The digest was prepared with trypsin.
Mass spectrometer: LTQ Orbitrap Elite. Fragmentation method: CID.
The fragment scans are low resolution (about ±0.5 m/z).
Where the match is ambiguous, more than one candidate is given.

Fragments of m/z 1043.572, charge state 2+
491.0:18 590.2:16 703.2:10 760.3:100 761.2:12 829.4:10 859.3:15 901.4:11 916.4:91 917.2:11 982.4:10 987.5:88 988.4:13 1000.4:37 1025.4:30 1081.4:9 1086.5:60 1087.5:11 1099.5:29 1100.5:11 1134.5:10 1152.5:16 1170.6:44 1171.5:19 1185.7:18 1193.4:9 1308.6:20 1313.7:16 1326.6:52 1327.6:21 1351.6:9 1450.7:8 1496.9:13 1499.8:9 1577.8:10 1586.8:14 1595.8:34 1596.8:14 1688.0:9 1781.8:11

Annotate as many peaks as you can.
590.2 -> y6 | 703.2 -> y7 +L | 760.3 -> y8 +G | 859.3 -> y9 +V | 916.4 -> y10 +G | 987.5 -> y11 +A | 1086.5 -> y12 +V | 1185.7 -> y13 +V | 1313.7 -> y14 +Q | 1499.8 -> y16 +GE | 1586.8 -> y17 +S | 1688.0 -> y18 +T | 901.4 -> b9 | 1000.4 -> b10 +V | 1099.5 -> b11 +V | 1170.6 -> b12 +A | 1326.6 -> b14 +GV | 1496.9 -> b16 +GL | 1595.8 -> b17 +V | 1781.8 -> b19 +GE | 982.4 -> b10-18 | 1081.4 -> b11-18 | 1152.5 -> b12-18 | 1308.6 -> b14-18 | 1577.8 -> b17-18 | 761.2 -> y8 isotope | 917.2 -> y10 isotope | 988.4 -> y11 isotope | 1087.5 -> y12 isotope | 1100.5 -> b11 isotope | 1171.5 -> b12 isotope | 1327.6 -> b14 isotope | 1596.8 -> b17 isotope

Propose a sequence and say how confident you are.
#1 ALITTSGEQVVAGVGLVGETGK 0.99